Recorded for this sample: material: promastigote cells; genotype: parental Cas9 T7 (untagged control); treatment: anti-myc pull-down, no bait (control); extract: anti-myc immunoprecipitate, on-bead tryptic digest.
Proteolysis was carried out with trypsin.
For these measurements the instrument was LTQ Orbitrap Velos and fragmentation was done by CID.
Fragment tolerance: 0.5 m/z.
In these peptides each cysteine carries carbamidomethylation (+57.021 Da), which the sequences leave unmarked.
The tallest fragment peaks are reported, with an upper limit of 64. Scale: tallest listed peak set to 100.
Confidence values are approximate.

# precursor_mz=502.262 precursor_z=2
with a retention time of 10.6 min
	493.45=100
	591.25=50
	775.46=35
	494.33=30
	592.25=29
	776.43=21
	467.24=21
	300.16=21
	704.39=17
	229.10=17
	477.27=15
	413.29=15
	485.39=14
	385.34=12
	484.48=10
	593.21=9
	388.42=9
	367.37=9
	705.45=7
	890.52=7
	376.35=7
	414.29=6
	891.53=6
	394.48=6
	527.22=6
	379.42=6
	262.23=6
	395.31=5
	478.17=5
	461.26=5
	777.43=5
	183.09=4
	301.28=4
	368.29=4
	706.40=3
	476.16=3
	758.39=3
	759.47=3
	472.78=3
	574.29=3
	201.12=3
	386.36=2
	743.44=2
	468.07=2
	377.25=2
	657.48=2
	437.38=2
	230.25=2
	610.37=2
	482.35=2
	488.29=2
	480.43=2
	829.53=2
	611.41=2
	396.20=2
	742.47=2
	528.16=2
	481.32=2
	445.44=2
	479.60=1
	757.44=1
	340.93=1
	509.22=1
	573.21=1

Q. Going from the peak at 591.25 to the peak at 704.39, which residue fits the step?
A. The gap equals 113.14 and corresponds to leucine or isoleucine (L/I), which has a residue mass of 113.08.

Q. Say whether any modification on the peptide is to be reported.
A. No modification to report.

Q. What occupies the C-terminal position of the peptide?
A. R, arginine.

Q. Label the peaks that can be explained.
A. a(2) = 201.12 | b(2) = 229.10 | y(2) = 262.23 | b(3) = 300.16 | y(3) = 376.35 | y(3) iso1 = 377.25 | y(7)++ = 388.42 | b(4) = 413.29 | y(4) = 477.27 | y(4) iso1 = 478.17 | parent-H2O++ = 493.45 | b(5) = 527.22 | b(5) iso1 = 528.16 | y(5)-NH3 = 574.29 | y(5) = 591.25 | b(6)-H2O = 610.37 | y(6) = 704.39 | y(6) iso1 = 705.45 | y(7)-H2O = 757.44 | y(7)-NH3 = 758.39 | y(7) = 775.46 | y(7) iso1 = 776.43 | y(8) = 890.52

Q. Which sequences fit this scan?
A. IDALNTNSR - 99%

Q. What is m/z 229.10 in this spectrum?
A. The ion at m/z 229.10 is b(2), corresponding to the first 2 residues (ID), charge 1+.

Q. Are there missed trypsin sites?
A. No site was missed.

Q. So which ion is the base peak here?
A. You are looking at parent-H2O++ at m/z 493.45, which corresponds to the whole peptide after loss of water.